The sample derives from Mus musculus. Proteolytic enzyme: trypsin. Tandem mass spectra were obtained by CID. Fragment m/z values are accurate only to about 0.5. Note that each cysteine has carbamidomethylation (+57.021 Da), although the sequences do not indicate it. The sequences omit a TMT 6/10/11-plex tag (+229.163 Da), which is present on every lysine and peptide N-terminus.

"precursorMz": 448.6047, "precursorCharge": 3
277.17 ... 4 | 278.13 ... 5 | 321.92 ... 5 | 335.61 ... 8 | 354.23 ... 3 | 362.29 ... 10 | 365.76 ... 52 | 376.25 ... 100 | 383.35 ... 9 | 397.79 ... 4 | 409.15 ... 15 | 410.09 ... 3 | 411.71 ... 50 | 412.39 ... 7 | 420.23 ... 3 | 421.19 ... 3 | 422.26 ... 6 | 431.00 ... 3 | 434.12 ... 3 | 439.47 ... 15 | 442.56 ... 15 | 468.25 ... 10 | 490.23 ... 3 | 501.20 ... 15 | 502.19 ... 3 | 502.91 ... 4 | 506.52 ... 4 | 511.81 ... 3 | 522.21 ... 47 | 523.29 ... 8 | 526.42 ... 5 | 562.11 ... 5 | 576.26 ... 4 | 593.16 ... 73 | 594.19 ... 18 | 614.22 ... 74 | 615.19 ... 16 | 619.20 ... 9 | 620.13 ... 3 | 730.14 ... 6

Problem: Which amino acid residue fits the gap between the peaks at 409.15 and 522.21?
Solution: Gap of 113.06 observed, consistent with residue mass 113.08 for leucine or isoleucine (L/I).

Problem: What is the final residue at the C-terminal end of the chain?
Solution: Arginine, written R.

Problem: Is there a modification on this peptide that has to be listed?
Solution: No, nothing to report.

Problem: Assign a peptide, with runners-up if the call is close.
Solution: TGLLHALSFR
Probability correct: 0.99

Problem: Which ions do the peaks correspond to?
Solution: 321.92 y2 +FR, 409.15 y3 +S, 522.21 y4 +L, 593.16 y5 +A, 730.14 y6 +H, 365.76 y6^2, 422.26 y7^2 +L, 501.20 b3 +TGL, 614.22 b4 +L, 376.25 b5^2 +H, 411.71 b6^2 +A, 468.25 b7^2 +L, 511.81 b8^2 +S, 442.56 precursor-18^3, 410.09 y3+i, 502.19 b3+i, 523.29 y4+i, 594.19 y5+i, 615.19 b4+i

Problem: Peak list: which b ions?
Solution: b3, b4, b5, b6, b7 and b8.